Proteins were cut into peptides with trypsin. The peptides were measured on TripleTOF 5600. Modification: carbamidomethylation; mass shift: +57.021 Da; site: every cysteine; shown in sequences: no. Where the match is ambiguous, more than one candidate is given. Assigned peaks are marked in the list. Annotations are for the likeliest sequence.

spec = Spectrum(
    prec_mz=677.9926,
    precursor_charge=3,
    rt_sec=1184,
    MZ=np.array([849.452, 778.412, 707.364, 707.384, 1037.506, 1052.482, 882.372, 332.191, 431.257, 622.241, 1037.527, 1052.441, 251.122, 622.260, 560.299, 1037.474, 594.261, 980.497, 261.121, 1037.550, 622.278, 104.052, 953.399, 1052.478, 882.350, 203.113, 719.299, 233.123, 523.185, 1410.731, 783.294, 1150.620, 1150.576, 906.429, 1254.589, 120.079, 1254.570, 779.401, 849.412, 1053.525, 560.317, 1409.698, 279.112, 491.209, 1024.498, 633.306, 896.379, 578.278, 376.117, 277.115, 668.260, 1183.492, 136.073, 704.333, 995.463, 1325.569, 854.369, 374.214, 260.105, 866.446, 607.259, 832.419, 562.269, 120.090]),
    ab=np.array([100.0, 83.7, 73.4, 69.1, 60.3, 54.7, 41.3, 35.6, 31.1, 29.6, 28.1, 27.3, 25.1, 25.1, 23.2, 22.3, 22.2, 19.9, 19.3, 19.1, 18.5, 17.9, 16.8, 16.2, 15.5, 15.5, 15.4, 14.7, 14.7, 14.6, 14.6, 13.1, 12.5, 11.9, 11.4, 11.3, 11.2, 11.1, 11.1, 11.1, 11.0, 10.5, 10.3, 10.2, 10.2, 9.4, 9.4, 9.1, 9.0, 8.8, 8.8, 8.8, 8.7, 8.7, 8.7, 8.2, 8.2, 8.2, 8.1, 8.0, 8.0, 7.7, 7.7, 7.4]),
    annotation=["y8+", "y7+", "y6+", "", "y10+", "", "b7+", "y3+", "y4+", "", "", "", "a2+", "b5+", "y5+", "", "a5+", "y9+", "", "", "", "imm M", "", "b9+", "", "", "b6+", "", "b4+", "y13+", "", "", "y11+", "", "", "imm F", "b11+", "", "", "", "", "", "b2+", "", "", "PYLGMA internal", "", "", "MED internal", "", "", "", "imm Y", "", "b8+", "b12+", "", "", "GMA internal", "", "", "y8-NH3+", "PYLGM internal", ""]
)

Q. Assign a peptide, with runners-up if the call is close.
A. FMEDVPYLGMAAFEVGQK
Conf.: 99%

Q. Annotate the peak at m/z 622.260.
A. At m/z 622.260 the ion is b5+, which denotes the first 5 residues (FMEDV), charge 1+.

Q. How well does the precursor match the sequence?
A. The calculated m/z comes out at 677.9900, for an error of +3.8 ppm.

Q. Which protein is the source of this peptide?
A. L-arabinose-binding periplasmic protein (YA0595_13355, A0AAW4DWT1), residues 128 to 145; number of other genes with the same peptide: 7.

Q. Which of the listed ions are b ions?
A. b2, b4, b5, b6, b7, b8, b9, b11 and b12.